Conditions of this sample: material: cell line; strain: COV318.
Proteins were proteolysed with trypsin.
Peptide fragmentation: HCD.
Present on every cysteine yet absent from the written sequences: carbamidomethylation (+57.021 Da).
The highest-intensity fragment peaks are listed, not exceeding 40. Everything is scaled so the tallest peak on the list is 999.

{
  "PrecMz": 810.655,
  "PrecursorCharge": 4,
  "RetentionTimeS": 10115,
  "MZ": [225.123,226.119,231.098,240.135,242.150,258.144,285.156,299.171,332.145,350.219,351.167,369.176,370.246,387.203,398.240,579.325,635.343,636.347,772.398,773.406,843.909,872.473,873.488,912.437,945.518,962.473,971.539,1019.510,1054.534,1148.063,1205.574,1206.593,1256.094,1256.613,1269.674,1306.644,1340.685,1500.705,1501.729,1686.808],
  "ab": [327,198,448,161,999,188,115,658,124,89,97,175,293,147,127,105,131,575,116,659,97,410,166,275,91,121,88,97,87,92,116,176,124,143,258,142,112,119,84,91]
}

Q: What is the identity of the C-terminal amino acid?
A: R, arginine.

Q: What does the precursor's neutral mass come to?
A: Take the m/z, subtract 1.00728, multiply what remains by 4, and you get 3238.591 Da.

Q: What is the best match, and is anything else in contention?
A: LQGVTETTDTSALVHWCAPNSVVHGYQIR
Reliability: 99%

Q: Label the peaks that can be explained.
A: 579.325 -> y4; 636.347 -> y5; 773.406 -> y6; 387.203 -> y6++; 872.473 -> y7; 971.539 -> y8; 1269.674 -> y11; 635.343 -> y11++; 1340.685 -> y12; 1686.808 -> y14; 843.909 -> y14++; 912.437 -> y15++; 1148.063 -> y20++; 1205.574 -> y21++; 1256.094 -> y22++; 1306.644 -> y23++; 242.150 -> b2; 299.171 -> b3; 398.240 -> b4; 225.123 -> b2-NH3; 370.246 -> a4; 231.098 -> TE internal; 240.135 -> GVT-H2O internal; 258.144 -> GVT internal; 285.156 -> QGV internal; 332.145 -> TET internal; 350.219 -> LVH internal

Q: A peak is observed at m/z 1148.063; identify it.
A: mz=1148.063; ion=y20++; description=the last 20 residues (TSALVHWCAPNSVVHGYQIR), charge 2+

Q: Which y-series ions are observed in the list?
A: y4, y5, y6, y7, y8, y11, y12, y14, y15, y20, y21, y22 and y23.